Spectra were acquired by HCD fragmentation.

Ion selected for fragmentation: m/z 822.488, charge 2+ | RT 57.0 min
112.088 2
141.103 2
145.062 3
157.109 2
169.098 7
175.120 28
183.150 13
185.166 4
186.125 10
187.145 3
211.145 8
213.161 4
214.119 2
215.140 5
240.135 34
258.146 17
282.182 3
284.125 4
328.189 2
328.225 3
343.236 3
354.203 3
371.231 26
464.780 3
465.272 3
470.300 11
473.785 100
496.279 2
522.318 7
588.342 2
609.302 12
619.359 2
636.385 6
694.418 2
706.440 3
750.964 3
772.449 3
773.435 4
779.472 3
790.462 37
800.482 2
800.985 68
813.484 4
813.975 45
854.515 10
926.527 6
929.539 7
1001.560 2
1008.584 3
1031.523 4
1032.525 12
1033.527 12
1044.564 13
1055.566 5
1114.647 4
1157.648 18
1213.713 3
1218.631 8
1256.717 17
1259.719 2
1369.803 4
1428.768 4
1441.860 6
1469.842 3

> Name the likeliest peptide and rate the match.
(carb)-TIIVLDRPGPPGPIR
Assignment confidence: firm
Competing matches: nothing close

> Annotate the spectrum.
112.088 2 immonium R-NH3
141.103 2 unknown
145.062 3 b1
157.109 2 y1-H2O
169.098 7 unknown
175.120 28 y1
183.150 13 internal-PI-CO
185.166 4 internal-IV-CO
186.125 10 unknown
187.145 3 unknown
211.145 8 internal-PI
213.161 4 internal-IV
214.119 2 unknown
215.140 5 unknown
240.135 34 b2-H2O
258.146 17 b2
282.182 3 unknown
284.125 4 unknown
328.189 2 internal-VLD
328.225 3 unknown
343.236 3 a3
354.203 3 unknown
371.231 26 b3
464.780 3 unknown
465.272 3 y9-NH3++
470.300 11 b4
473.785 100 y9++
496.279 2 unknown
522.318 7 unknown
588.342 2 unknown
609.302 12 unknown
619.359 2 y6-NH3
636.385 6 y6
694.418 2 unknown
706.440 3 unknown
750.964 3 unknown
772.449 3 unknown
773.435 4 y8-NH3
779.472 3 unknown
790.462 37 y8
800.482 2 unknown
800.985 68 unknown
813.484 4 precursor-H2O++
813.975 45 precursor-NH3++
854.515 10 b7
926.527 6 unknown
929.539 7 y9-NH3
1001.560 2 unknown
1008.584 3 b9
1031.523 4 unknown
1032.525 12 unknown
1033.527 12 unknown
1044.564 13 y10-NH3
1055.566 5 unknown
1114.647 4 unknown
1157.648 18 y11-NH3
1213.713 3 unknown
1218.631 8 unknown
1256.717 17 y12-NH3
1259.719 2 b12
1369.803 4 y13-NH3
1428.768 4 unknown
1441.860 6 a14
1469.842 3 b14

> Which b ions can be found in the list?
b1, b2, b3, b4, b7, b9, b12 and b14.